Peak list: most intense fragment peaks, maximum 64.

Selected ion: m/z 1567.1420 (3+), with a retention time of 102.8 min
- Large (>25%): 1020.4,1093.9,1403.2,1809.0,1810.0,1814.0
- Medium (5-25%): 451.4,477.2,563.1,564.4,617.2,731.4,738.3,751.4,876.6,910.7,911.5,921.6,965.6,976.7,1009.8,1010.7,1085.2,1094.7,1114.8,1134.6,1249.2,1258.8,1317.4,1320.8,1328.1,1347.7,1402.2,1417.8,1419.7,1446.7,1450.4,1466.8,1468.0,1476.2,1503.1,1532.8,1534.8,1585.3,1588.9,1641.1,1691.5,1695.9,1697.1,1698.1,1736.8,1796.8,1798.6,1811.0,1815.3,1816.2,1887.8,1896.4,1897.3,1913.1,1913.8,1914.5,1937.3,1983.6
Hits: {"[+304.2054]-NPFLVTNEVVDYISGGGFSNVFPQPSYQEEAVAQFLK[+304.2054]": 0.90}
Modified residues: an iTRAQ 8-plex tag on the N-terminus and an iTRAQ 8-plex tag on K37
Chemical formula: C203[13C]14H324N50[15N]2O64
Share of listed intensity explained: 54%
Bond coverage: 17 of 36
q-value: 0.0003
From protein: Tripeptidyl-peptidase 1 (Tpp1, Q9EQV6)
Residues: 395-431
Residues the ladder does not order: N1-V5, N7-V9, S14-G17, F18-V21, P23-Q24, P25-Y27, Q28-E30, A33-F35
Peaks accounted for: 1093.9 is y16++ | 1020.4 is y15++ | 1814.0 is y13 | 1810.0 is b30++ | 1809.0 is b13 | 1009.8 is y6 | 910.7 is y5 | 1320.8 is y9-H2O | 1697.1 is b12 13C | 1010.7 is y6 13C | 1532.8 is b11 | 1695.9 is b12 | 1913.1 is y32++ | 451.4 is y1 | 1417.8 is b10 | 564.4 is y2 | 1503.1 is y25++ | 1317.4 is y20++ | 1691.5 is y28++ | 976.7 is b6 | 1446.7 is y24++ | 1466.8 is y10

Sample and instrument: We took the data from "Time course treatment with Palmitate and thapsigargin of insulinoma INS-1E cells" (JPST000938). The sample was sourced from Rattus rattus. Sample details: material: INS-1E insulinoma cells; strain: INS-1E. Protease for the digest: trypsin. Recorded with CID fragmentation (instrument: LTQ Orbitrap Velos). The fragment scans are low resolution (about ±0.5 m/z).